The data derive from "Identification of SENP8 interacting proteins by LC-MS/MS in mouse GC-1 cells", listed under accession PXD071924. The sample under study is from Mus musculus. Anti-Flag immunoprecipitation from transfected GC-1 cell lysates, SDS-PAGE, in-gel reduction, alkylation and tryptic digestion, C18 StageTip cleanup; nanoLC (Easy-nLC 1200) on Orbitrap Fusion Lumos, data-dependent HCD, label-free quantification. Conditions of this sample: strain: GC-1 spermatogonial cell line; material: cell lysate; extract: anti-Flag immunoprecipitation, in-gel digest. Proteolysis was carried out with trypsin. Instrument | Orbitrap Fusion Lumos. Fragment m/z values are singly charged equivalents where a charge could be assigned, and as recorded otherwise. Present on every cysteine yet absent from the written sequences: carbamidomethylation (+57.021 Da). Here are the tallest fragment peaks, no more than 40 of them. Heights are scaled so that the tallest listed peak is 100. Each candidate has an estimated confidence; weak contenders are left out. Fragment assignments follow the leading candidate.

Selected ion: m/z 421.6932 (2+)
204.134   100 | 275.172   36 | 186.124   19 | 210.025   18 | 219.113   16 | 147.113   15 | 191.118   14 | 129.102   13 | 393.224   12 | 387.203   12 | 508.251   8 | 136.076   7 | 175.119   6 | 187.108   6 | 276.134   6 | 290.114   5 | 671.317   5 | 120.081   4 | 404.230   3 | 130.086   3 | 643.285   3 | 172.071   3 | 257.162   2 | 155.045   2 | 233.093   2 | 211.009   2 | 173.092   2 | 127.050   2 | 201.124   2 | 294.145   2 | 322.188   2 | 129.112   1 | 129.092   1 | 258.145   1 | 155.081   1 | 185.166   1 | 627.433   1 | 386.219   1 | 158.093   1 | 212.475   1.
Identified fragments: 175.119: y1+, 322.188: y2+, 393.224: y3+, 508.251: y4+, 671.317: y5+, 172.071: b2+, 158.093: y1-NH3+, 155.045: b2-NH3+, 120.081: Imm-F, 129.112: Imm-R, 136.076: Imm-Y
Likeliest peptide: GNYDAFR (fairly high, 90%)
Theoretical neutral mass: 841.3719 Da
Precursor mass error: -0.0 ppm
Precursor neutral mass: 841.372 Da
Residues the ladder does not order: G1-N2